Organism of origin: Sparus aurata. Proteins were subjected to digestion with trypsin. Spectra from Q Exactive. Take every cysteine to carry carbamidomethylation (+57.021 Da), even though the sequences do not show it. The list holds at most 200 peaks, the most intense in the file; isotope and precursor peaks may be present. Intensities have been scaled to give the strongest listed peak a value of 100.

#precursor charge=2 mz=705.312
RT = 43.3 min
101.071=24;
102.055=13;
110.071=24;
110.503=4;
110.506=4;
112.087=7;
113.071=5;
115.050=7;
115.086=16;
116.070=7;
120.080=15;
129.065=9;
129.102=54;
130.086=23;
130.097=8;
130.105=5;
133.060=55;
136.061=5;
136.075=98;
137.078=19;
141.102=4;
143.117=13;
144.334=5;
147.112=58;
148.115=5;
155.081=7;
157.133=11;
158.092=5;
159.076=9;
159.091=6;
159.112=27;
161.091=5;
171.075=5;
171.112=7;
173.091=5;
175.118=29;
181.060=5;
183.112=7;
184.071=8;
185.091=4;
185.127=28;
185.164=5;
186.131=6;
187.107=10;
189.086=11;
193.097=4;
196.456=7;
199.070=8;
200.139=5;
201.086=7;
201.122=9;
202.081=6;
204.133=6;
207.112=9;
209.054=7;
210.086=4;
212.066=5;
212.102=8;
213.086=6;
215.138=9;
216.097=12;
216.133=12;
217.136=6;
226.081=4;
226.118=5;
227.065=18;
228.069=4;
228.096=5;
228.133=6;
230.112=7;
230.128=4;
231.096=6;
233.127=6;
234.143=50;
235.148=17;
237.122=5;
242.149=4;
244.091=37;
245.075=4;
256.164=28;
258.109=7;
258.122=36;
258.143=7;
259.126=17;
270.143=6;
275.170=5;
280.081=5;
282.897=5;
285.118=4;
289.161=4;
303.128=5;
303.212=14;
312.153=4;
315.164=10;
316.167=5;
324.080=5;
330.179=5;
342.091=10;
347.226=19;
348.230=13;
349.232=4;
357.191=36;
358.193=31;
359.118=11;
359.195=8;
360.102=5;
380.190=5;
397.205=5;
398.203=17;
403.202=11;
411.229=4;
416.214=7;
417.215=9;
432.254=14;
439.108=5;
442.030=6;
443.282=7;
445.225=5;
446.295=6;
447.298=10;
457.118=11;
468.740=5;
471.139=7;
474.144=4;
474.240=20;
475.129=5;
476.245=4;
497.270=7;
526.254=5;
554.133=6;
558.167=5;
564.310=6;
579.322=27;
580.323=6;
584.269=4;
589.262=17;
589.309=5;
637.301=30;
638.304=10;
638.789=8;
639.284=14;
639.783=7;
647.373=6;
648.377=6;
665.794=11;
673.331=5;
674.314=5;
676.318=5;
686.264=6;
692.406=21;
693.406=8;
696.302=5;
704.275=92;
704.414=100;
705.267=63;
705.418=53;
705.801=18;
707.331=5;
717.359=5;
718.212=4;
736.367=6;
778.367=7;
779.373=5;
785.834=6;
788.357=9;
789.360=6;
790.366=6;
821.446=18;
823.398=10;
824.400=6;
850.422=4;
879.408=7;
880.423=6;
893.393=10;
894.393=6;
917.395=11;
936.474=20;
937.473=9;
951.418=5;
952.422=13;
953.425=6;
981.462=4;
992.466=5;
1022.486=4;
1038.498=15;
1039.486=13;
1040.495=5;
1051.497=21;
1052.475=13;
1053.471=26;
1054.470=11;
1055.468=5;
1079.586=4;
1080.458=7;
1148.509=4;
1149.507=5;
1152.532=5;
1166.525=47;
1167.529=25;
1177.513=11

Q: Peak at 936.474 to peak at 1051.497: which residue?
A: The gap equals 115.023 and corresponds to aspartate (D), which has a residue mass of 115.027.

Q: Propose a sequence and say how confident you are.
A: DQDDDEIFERK
Chance of being right: 0.99

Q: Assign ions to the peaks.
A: Q immonium = 101.07; E immonium = 102.06; R-NH3 immonium = 112.09; F immonium = 120.08; y1-H2O = 129.10; y1-NH3 = 130.09; y1-H2O iso1 = 130.11; y1 = 147.11; y1 iso1 = 148.12; a2 = 216.10; b2-H2O = 226.08; b2-NH3 = 227.07; b2-NH3 iso1 = 228.07; b2 = 244.09; y2 = 303.21; b3-NH3 = 342.09; b3 = 359.12; int(DDE) = 360.10; y6^2 = 411.23; y3 = 432.25; b4-NH3 = 457.12; y7^2 = 468.74; b4 = 474.14; int(DDDE) = 475.13; y8^2 = 526.25; y4 = 579.32; y4 iso1 = 580.32; y10-H2O^2 = 638.79; y10-NH3^2 = 639.28; y10-NH3^2 iso1 = 639.78; y5 = 692.41; y5 iso1 = 693.41; prec-H2O^2 = 696.30; b6 = 718.21; y6 = 821.45; y7 = 936.47; y7 iso1 = 937.47; y8 = 1051.50; y9-H2O = 1148.51; y9-NH3 = 1149.51; y9 = 1166.53; y9 iso1 = 1167.53

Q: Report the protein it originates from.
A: Eukaryotic translation initiation factor 4 gamma, 1a (EIF4G1, A0A671UT41), residues 982 to 992.

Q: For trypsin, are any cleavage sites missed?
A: The missed-cleavage count is 1, with no cut after R10.